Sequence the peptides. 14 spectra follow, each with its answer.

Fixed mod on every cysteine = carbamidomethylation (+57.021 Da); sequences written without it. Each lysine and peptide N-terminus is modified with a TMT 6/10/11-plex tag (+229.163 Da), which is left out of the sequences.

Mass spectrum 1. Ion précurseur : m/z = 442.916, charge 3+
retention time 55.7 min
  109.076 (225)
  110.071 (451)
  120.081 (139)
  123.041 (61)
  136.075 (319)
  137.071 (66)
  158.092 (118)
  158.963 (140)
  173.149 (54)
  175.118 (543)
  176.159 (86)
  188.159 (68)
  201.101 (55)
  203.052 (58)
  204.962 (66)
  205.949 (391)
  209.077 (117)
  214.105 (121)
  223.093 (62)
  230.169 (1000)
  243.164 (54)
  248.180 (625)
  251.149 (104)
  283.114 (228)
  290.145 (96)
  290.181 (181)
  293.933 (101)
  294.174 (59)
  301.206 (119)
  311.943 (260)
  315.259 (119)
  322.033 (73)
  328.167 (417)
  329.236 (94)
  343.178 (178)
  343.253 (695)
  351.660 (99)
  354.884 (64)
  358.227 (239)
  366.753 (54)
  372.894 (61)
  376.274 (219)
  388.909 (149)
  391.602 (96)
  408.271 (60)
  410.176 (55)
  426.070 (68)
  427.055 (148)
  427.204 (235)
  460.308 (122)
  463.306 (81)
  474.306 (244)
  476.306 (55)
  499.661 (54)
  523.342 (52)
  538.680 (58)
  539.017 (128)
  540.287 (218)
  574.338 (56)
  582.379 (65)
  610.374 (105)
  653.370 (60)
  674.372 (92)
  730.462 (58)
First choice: LPM[Oxidation]SLLHDR (prob. 0.99)
Marked peaks:
- 230.169: intact tag
- 343.253: b1
- 175.118: y1
- 110.071: imm(H)
- 427.204: y3
- 540.287: y4
- 214.105: y3++
- 315.259: a1
- 158.092: y1-NH3
- 610.374: b4-CH4SO
- 290.145: y2
- 674.372: b4
- 653.370: y5
- 410.176: y3-NH3
- 523.342: b3-CH4SO

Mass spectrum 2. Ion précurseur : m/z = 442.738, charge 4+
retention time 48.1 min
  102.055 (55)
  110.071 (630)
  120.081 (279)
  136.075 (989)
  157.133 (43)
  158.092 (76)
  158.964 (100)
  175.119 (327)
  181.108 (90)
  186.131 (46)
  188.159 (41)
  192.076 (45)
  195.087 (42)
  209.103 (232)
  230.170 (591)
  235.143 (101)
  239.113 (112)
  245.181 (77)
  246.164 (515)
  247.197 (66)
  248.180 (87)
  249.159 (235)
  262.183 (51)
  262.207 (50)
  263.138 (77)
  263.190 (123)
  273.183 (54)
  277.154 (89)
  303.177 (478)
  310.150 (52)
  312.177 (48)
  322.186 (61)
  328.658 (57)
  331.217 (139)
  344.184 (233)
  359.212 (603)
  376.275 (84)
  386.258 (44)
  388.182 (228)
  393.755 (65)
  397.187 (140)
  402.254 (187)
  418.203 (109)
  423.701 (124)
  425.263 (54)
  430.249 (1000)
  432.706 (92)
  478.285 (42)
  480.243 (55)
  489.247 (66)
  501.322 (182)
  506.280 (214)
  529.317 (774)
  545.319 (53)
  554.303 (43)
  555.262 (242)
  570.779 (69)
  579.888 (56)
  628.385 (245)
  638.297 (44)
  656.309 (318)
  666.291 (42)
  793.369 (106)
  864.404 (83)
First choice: EAVVYLAHTHDGAR (prob. 0.99)
Marked peaks:
- 430.249: b2
- 136.075: imm(Y)
- 529.317: b3
- 110.071: imm(H)
- 359.212: b1
- 230.170: intact tag
- 303.177: y3
- 175.119: y1
- 656.309: y6
- 628.385: b4
- 555.262: y5
- 249.159: int(YL-CO)
- 209.103: int(AH)
- 388.182: y7-H2O++
- 402.254: a2
- 501.322: a3
- 397.187: y7++
- 331.217: a1
- 423.701: y8-H2O++
- 239.113: int(HT)
- 418.203: y4
- 793.369: y7
- 235.143: int(VY-CO)
- 432.706: y8++
- 181.108: int(AH-CO)
- 277.154: int(YL)
- 864.404: y8
- 263.138: int(VY)
- 158.092: y1-NH3
- 570.779: y10++
- 489.247: y9++
- 322.186: int(LAH)
- 328.658: y6++
- 480.243: y9-H2O++
- 102.055: imm(E)
- 310.150: int(AHT)
- 638.297: y6-H2O

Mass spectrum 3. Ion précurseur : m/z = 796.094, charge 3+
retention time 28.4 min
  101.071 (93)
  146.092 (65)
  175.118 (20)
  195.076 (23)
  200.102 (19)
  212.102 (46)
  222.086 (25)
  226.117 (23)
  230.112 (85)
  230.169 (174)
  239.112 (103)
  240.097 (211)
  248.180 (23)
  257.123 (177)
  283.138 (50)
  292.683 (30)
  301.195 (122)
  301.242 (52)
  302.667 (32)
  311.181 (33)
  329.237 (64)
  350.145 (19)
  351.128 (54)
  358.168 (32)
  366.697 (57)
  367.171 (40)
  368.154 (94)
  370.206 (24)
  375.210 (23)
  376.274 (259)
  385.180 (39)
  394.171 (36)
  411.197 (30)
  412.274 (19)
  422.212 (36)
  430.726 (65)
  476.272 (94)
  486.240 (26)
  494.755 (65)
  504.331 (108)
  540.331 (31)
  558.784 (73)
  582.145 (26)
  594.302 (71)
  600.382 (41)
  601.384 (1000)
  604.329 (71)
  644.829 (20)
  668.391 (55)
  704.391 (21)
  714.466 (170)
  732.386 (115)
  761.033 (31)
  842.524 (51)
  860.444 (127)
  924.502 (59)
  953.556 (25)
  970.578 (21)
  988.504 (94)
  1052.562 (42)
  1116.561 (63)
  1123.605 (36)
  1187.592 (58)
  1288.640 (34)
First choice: VM[Oxidation]QQQQQATQQQLPQK (prob. 0.90)
Marked peaks:
- 601.384: y3
- 376.274: y1
- 257.123: int(QQ)
- 230.169: intact tag
- 714.466: y4
- 860.444: b5
- 301.195: y3++
- 732.386: b4
- 504.331: y2
- 988.504: b6
- 476.272: b2
- 101.071: imm(Q)
- 230.112: int(TQ)
- 604.329: b3
- 329.237: b1
- 1116.561: b7
- 924.502: b6-CH4SO
- 1187.592: b8
- 668.391: b4-CH4SO
- 301.242: a1
- 842.524: y5
- 212.102: int(TQ-H2O)
- 1052.562: b7-CH4SO
- 385.180: int(QQQ)
- 1123.605: b8-CH4SO
- 1288.640: b9
- 358.168: int(TQQ)
- 540.331: b3-CH4SO
- 292.683: y3-NH3++
- 953.556: y6-NH3
- 370.206: int(QQL)
- 226.117: int(PQ)
- 970.578: y6
- 704.391: a4
- 200.102: int(QA)
- 412.274: b2-CH4SO

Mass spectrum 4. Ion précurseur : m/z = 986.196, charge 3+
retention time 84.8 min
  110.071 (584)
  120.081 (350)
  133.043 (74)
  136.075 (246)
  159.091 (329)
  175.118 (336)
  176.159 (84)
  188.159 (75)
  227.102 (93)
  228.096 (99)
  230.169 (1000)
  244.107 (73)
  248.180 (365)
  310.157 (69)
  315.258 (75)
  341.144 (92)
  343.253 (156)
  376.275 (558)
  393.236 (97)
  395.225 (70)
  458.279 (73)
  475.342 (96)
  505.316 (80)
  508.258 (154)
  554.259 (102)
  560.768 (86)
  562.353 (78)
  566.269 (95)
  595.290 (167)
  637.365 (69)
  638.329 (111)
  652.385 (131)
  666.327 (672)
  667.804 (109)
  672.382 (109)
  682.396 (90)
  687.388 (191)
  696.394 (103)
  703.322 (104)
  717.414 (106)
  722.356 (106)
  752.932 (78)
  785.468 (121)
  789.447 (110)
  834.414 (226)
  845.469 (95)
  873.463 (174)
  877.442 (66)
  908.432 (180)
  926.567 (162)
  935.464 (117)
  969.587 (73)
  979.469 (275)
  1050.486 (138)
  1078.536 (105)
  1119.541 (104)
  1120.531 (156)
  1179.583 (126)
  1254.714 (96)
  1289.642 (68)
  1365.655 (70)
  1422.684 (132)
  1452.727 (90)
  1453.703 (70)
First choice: SQVQLLALDGHLYAVGGECLLSVER (prob. 0.90)
Marked peaks:
- 230.169: intact tag
- 110.071: imm(H)
- 175.118: y1
- 136.075: imm(Y)
- 687.388: b11-H2O++
- 785.468: b5
- 672.382: b4
- 1119.541: y10
- 696.394: b11++
- 1254.714: b10
- 752.932: b12++
- 133.043: imm(C(cam))
- 969.587: b7
- 1289.642: y12

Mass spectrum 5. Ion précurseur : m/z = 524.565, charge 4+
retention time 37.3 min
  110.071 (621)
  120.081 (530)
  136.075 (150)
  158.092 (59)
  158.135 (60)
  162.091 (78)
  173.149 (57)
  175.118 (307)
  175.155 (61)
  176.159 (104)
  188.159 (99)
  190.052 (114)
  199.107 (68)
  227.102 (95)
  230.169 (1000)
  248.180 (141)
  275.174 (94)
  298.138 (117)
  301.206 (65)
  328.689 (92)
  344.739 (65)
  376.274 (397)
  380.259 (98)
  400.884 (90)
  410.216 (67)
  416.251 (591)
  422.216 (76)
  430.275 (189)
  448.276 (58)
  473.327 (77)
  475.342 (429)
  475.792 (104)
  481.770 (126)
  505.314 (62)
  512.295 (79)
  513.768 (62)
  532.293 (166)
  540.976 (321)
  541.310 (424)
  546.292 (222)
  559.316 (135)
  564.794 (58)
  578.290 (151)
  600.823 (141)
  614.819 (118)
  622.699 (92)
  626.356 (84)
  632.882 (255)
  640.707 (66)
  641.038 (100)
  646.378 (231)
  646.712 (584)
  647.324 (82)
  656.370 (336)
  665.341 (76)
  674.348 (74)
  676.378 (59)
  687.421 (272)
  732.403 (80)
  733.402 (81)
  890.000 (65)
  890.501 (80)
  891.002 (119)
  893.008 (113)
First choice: EKDGYKPDVK (prob. 0.90)
Marked peaks:
- 230.169: intact tag
- 416.251: b3++
- 475.342: y2
- 541.310: b8+++ iso1
- 376.274: y1
- 540.976: b8+++
- 687.421: y4
- 632.882: y7++
- 136.075: imm(Y)
- 733.402: int(YKPD)

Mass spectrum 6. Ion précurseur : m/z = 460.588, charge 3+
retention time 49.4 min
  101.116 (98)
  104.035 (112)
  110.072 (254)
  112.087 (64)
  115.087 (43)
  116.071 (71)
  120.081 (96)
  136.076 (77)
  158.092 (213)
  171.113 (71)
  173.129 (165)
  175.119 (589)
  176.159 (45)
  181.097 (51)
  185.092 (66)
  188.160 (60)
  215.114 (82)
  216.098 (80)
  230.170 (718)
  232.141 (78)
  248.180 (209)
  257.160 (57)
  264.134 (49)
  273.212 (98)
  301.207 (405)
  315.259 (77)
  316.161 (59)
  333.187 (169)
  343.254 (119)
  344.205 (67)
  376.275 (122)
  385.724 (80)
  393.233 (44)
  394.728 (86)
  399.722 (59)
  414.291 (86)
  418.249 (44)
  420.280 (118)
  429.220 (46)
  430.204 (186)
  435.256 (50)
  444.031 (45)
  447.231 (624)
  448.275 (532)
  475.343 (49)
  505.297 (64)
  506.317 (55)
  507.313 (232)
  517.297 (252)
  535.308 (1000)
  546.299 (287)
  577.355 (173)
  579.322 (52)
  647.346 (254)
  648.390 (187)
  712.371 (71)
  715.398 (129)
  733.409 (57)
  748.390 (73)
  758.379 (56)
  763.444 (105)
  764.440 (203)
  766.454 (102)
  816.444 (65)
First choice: AFSPTTVNTGR (prob. 0.99)
Marked peaks:
- 535.308: b3
- 230.170: intact tag
- 447.231: y4
- 175.119: y1
- 448.275: b2
- 301.207: b1
- 546.299: y5
- 647.346: y6
- 517.297: b3-H2O
- 507.313: a3
- 158.092: y1-NH3
- 430.204: y4-NH3
- 333.187: y3
- 715.398: b5-H2O
- 420.280: a2
- 273.212: a1
- 120.081: imm(F)
- 215.114: y2-NH3
- 216.098: int(NT)
- 232.141: y2
- 748.390: y7
- 185.092: int(SP)
- 816.444: b6-H2O
- 112.087: imm(R-NH3)
- 316.161: y3-NH3
- 733.409: b5
- 429.220: y4-H2O

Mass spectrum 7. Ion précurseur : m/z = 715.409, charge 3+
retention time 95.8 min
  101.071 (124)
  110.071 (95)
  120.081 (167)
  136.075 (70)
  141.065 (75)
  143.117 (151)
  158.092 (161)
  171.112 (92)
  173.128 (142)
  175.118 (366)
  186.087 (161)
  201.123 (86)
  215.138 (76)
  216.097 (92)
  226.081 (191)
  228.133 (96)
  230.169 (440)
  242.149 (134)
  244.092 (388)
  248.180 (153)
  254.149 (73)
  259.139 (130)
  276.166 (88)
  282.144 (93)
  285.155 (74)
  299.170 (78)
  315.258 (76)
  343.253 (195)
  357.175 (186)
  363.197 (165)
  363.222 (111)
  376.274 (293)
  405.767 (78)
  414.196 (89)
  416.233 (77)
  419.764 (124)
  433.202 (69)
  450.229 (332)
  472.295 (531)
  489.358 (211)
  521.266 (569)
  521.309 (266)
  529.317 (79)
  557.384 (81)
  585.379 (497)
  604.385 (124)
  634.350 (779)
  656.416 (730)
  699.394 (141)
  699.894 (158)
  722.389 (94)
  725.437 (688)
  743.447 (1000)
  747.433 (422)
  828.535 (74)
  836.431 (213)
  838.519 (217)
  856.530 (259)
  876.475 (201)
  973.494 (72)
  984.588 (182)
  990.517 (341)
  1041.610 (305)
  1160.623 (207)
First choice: LELASLQGLNEILASSTR (prob. 0.99)
Marked peaks:
- 743.447: b5
- 634.350: y6
- 656.416: b4
- 725.437: b5-H2O
- 521.266: y5
- 472.295: b2
- 585.379: b3
- 230.169: intact tag
- 747.433: y7
- 244.092: int(NE)
- 175.118: y1
- 990.517: y9
- 450.229: y4
- 1041.610: b8
- 856.530: b6
- 838.519: b6-H2O
- 1160.623: y11
- 876.475: y8
- 343.253: b1
- 226.081: int(NE-H2O)
- 357.175: int(LNE)
- 984.588: b7
- 363.197: y3
- 158.092: y1-NH3
- 186.087: int(QG)
- 143.117: int(GL-CO)
- 173.128: int(SL-CO)
- 242.149: int(LQ)
- 259.139: y2-NH3
- 101.071: imm(Q)
- 228.133: int(LN)
- 171.112: int(GL)
- 216.097: int(NE-CO)
- 414.196: int(GLNE)
- 276.166: y2
- 201.123: int(SL)
- 557.384: a3
- 299.170: int(LQG)
- 315.258: a1
- 828.535: a6
- 285.155: int(GLN)
- 973.494: y9-NH3
- 433.202: y4-NH3

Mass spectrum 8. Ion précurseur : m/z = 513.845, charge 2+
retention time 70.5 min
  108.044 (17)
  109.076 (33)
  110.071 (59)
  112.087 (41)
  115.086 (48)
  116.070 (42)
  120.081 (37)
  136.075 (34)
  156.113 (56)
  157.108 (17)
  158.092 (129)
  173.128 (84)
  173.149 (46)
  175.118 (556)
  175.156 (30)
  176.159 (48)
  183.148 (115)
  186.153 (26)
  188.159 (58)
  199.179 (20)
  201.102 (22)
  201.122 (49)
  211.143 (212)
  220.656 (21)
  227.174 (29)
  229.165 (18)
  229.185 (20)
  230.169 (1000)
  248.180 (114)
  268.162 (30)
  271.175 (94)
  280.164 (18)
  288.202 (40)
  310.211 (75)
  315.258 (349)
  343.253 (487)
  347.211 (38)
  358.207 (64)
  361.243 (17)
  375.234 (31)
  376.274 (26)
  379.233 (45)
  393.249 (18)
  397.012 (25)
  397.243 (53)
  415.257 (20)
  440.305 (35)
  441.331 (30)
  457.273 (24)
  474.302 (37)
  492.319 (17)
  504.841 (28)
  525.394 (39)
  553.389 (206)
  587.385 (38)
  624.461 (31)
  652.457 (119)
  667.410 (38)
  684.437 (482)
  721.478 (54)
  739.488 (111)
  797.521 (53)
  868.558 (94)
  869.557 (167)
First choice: LPLVSLR (prob. 0.99)
Marked peaks:
- 230.169: intact tag
- 175.118: y1
- 343.253: b1
- 684.437: y6
- 315.258: a1
- 211.143: int(PL)
- 553.389: b3
- 158.092: y1-NH3
- 652.457: b4
- 183.148: int(PL-CO)
- 739.488: b5
- 271.175: y2-NH3
- 173.128: int(SL-CO)
- 310.211: int(PLV)
- 358.207: y3-NH3
- 721.478: b5-H2O
- 397.243: int(PLVS)
- 201.122: int(SL)
- 112.087: imm(R-NH3)
- 288.202: y2
- 525.394: a3
- 667.410: y6-NH3
- 587.385: y5
- 474.302: y4
- 440.305: b2
- 624.461: a4
- 375.234: y3
- 504.841: p-H2O++
- 457.273: y4-NH3
- 157.108: y1-H2O

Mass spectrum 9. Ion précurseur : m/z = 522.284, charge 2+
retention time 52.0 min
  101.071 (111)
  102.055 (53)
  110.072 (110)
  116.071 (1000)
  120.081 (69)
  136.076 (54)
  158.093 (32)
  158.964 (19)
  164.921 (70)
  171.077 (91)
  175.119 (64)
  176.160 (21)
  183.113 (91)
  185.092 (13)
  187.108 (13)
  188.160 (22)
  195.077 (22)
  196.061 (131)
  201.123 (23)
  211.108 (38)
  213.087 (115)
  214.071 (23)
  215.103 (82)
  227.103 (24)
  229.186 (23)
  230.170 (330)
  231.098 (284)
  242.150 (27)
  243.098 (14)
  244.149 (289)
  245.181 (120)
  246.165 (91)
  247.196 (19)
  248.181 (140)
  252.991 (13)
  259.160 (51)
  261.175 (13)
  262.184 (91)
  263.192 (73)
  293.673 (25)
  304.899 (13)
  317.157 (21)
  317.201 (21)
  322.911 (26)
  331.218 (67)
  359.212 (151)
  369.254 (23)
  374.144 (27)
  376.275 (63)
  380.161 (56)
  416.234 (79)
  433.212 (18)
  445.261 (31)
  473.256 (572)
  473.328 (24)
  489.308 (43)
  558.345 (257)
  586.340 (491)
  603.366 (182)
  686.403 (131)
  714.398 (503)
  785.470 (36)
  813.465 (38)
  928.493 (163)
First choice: EGGLQVDP (prob. 0.90)
Marked peaks:
- 116.071: y1
- 473.256: b3
- 714.398: b5
- 586.340: b4
- 230.170: intact tag
- 231.098: y2
- 558.345: a4
- 928.493: b7
- 359.212: b1
- 686.403: a5
- 213.087: y2-H2O
- 101.071: imm(Q)
- 215.103: int(VD)
- 416.234: b2
- 331.218: a1
- 102.055: imm(E)
- 813.465: b6
- 785.470: a6
- 445.261: a3
- 242.150: int(LQ)
- 187.108: int(VD-CO)

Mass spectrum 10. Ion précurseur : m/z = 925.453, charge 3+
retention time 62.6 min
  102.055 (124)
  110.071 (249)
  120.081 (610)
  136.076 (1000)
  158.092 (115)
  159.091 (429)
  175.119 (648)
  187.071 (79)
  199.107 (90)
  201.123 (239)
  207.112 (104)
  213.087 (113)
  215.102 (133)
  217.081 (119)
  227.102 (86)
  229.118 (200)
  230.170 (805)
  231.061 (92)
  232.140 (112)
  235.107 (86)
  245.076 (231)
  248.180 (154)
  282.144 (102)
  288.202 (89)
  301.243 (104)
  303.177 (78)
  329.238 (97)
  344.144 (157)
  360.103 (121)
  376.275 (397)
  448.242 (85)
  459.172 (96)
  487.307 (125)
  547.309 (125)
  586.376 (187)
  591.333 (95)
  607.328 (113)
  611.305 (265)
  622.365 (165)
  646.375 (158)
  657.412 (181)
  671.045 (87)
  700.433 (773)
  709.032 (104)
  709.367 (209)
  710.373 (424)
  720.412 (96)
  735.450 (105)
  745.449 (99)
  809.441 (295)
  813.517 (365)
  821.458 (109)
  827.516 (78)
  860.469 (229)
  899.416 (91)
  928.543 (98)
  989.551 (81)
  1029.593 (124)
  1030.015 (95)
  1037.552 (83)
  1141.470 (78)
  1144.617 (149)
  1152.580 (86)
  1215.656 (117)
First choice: M[Oxidation]AYVVDLDDEYADTDIPTTLIR (prob. 0.99)
Marked peaks:
- 136.076: imm(Y)
- 230.170: intact tag
- 700.433: y6
- 175.119: y1
- 710.373: b4
- 813.517: y7
- 809.441: b5
- 611.305: b3
- 860.469: b6-CH4SO
- 646.375: b4-CH4SO
- 344.144: int(DLD)
- 1144.617: y10
- 547.309: b3-CH4SO
- 1029.593: y9
- 102.055: imm(E)
- 360.103: int(DDE)
- 1215.656: y11
- 158.092: y1-NH3
- 928.543: y8
- 459.172: int(DLDD)
- 288.202: y2
- 1152.580: b8
- 448.242: b2
- 1037.552: b7

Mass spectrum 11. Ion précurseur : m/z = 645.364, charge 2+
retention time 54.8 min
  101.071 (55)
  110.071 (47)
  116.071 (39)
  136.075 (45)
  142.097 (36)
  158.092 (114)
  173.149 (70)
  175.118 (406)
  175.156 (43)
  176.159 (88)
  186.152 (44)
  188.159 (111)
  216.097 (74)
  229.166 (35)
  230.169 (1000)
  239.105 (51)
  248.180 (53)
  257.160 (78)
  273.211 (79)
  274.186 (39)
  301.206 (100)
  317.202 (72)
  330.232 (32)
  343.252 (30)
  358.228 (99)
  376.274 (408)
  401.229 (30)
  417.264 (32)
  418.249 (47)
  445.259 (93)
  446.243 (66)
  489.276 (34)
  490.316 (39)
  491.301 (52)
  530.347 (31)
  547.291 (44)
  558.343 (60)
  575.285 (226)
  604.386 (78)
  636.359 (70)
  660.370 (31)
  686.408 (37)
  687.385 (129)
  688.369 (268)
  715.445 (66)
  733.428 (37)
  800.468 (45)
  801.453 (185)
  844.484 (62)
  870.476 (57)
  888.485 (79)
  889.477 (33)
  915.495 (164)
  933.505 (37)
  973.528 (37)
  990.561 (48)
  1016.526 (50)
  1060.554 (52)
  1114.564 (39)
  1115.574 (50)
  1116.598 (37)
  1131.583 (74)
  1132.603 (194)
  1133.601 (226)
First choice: SEELLSQVR (prob. 0.99)
Marked peaks:
- 230.169: intact tag
- 175.118: y1
- 688.369: b4
- 575.285: b3
- 801.453: b5
- 158.092: y1-NH3
- 358.228: y6++
- 888.485: b6
- 257.160: y2-NH3
- 317.202: b1
- 636.359: p-H2O++
- 446.243: b2
- 715.445: y6
- 844.484: y7
- 870.476: b6-H2O
- 101.071: imm(Q)
- 418.249: a2
- 547.291: a3
- 274.186: y2
- 973.528: y8
- 489.276: y4
- 660.370: a4

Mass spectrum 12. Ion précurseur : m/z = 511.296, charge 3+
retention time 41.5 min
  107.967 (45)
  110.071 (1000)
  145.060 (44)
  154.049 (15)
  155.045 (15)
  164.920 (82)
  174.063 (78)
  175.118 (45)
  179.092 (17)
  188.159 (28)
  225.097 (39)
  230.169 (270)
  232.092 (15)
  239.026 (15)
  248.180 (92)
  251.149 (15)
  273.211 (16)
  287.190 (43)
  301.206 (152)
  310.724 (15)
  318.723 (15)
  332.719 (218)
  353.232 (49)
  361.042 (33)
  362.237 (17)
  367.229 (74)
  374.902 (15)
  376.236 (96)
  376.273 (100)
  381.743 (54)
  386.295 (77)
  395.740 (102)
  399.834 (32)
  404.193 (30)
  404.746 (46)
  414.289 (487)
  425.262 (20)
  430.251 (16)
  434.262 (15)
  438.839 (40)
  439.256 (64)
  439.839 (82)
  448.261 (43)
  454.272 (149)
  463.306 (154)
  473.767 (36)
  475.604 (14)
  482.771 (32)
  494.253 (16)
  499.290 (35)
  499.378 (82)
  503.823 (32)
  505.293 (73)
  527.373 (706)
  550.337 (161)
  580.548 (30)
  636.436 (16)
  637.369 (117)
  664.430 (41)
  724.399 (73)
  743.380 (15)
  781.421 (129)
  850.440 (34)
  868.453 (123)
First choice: ALLHSGSSSSK (prob. 0.99)
Marked peaks:
- 110.071: imm(H)
- 527.373: b3
- 414.289: b2
- 230.169: intact tag
- 332.719: b4++
- 550.337: y3
- 463.306: y2
- 301.206: b1
- 781.421: y6
- 868.453: y7
- 637.369: y4
- 395.740: b6-H2O++
- 376.273: y1
- 376.236: b5++
- 499.378: a3
- 386.295: a2
- 367.229: b5-H2O++
- 724.399: y5
- 505.293: p-H2O+++
- 439.256: b7-H2O++
- 404.746: b6++
- 145.060: int(SG)
- 448.261: b7++
- 664.430: b4
- 225.097: int(HS)
- 850.440: y7-H2O
- 482.771: b8-H2O++
- 273.211: a1
- 494.253: y8-H2O++
- 636.436: a4
- 232.092: int(SGS)
- 251.149: int(LH)

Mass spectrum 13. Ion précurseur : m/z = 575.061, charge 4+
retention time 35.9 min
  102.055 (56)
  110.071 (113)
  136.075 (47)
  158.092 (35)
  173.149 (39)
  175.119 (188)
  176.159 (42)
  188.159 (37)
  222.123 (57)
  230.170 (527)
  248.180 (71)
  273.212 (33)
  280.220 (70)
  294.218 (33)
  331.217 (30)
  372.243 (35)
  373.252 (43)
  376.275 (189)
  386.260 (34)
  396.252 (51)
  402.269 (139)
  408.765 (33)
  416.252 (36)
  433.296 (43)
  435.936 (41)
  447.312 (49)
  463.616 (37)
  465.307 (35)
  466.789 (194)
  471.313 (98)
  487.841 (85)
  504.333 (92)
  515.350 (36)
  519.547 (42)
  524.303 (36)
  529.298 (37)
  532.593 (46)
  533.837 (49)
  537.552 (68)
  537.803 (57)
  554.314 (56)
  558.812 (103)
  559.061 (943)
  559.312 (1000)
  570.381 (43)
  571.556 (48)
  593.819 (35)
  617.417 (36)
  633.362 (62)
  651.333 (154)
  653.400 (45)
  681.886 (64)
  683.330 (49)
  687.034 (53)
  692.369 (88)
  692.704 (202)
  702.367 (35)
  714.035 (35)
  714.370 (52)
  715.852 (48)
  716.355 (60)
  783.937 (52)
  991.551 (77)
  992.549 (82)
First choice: KM[Oxidation]EEEEDESALKR (prob. 0.90)
Marked peaks:
- 559.312: p-CH4SO++++ iso1
- 559.061: p-CH4SO++++
- 230.170: intact tag
- 466.789: y6++
- 175.119: y1
- 402.269: y5++
- 992.549: b4
- 102.055: imm(E)
- 683.330: b7++
- 524.303: y7++
- 515.350: y2-NH3
- 158.092: y1-NH3
- 294.218: b1++

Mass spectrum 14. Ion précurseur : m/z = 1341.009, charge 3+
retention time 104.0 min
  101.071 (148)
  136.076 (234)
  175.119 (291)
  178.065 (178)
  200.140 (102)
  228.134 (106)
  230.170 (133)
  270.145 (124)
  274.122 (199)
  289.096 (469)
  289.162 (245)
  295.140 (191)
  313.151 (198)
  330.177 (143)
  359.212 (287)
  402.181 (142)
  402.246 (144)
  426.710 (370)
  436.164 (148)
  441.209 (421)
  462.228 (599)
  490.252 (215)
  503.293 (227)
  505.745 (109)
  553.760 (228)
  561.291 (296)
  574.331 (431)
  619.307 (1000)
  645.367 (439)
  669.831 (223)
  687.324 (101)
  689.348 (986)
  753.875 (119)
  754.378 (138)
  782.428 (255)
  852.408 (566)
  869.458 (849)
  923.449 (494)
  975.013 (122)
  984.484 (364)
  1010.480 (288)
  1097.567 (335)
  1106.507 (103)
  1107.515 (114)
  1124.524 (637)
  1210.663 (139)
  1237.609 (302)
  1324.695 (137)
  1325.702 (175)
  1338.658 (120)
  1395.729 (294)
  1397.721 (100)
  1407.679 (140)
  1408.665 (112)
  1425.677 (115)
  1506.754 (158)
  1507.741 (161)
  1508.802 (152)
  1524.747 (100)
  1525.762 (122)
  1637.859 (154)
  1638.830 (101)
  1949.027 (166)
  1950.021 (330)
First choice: EMAQYASNITSVLCQFPSQQIANILDSHAATLNR (prob. 0.99)
Marked peaks:
- 689.348: b4
- 869.458: y8
- 1124.524: b8
- 852.408: b5
- 923.449: b6
- 289.096: int(CQ)
- 645.367: y6
- 574.331: y5
- 441.209: int(PSQQ)
- 984.484: y9
- 1097.567: y10
- 1950.021: y18 iso1
- 1237.609: b9
- 561.291: b3
- 1395.729: y13
- 175.119: y1
- 1010.480: b7
- 359.212: b1
- 782.428: y7
- 289.162: y2
- 136.076: imm(Y)
- 503.293: y4
- 490.252: b2
- 274.122: int(LC)
- 313.151: int(PSQ)
- 295.140: int(PSQ-H2O)
- 1325.702: y12 iso1
- 1949.027: y18
- 1507.741: b12-NH3
- 1506.754: b12-H2O
- 436.164: int(CQF)
- 101.071: imm(Q)
- 402.246: y3
- 402.181: int(LCQ)
- 1407.679: b11-H2O
- 1210.663: y11
- 1324.695: y12
- 230.170: intact tag
- 1525.762: b12 iso1
- 975.013: y18++
- 1338.658: b10
- 1425.677: b11
- 1107.515: b8-H2O iso1
- 1408.665: b11-NH3
- 228.134: int(NI)
- 1106.507: b8-H2O
- 200.140: int(NI-CO)
- 1524.747: b12

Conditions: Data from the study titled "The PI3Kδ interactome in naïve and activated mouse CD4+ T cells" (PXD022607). The sample was sourced from Mus musculus. Conditions of this sample: material: CD4+ T cell blasts; extract: streptavidin affinity purification; mixed: p110δ-AviTag vs control pull-down, unstimulated vs TCR-stimulated. Digest: trypsin. Data were collected with HCD fragmentation on Q Exactive Plus.